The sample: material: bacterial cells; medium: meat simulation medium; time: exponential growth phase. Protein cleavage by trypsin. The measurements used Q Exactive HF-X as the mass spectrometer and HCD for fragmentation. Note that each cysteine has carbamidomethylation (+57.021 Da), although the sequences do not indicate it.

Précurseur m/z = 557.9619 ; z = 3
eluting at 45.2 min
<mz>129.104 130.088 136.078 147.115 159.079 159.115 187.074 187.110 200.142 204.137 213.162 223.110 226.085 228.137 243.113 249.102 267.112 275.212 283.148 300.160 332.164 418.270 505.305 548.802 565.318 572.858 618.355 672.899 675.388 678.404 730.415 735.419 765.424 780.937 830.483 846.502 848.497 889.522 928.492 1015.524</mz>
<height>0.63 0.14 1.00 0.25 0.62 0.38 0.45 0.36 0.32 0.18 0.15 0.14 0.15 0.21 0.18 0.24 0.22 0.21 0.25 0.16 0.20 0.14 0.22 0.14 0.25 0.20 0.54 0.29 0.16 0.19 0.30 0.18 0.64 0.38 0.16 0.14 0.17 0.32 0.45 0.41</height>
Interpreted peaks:
imm Y: 136.078
y4: 565.318
y5: 678.404
Best match: HGDINQSELLYLNR
Confidence: 60%
Other candidates: TPSDVDQVAKAAENVK 10%
More than one peptide fits the precursor and some of the fragments.